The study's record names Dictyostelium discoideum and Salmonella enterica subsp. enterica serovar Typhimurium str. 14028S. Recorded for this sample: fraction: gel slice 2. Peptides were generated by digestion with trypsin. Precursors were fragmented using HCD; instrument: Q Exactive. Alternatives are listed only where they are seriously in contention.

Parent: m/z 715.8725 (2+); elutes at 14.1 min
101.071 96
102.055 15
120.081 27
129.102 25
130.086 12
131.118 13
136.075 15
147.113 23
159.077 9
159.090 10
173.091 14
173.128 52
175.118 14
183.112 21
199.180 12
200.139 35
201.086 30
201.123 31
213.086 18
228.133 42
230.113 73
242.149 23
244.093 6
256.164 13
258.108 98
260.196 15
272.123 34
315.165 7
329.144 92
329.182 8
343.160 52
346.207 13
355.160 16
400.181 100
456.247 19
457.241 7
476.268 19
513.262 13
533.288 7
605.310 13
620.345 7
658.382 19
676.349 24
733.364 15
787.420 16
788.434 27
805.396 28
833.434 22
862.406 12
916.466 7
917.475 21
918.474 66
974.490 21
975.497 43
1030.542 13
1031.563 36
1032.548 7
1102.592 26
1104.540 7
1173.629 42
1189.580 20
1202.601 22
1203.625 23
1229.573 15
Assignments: 147.113 [y1 +K], 260.196 [y2 +I], 476.268 [y4 +SE], 605.310 [y5 +E], 676.349 [y6 +A], 805.396 [y7 +E], 918.474 [y8 +I], 1031.563 [y9 +I], 1102.592 [y10 +A], 1173.629 [y11 +A], 258.108 [b2 +[Carbamidomethyl]-AE], 329.144 [b3 +A], 400.181 [b4 +A], 513.262 [b5 +I], 129.102 [y1-H2O], 130.086 [y1-NH3], 101.071 [a1], 230.113 [a2], 173.091 [int(EA-CO)], 201.086 [int(EA)], 256.164 [int(AAI)], 272.123 [int(EAA)], 102.055 [E immonium]
Peptide candidates:
* [Carbamidomethyl]-AEAAIIEAESEIK: 0.50
* AE[Carbamidomethyl]AAIIEAESEIK: 0.20
* something unlisted: 0.30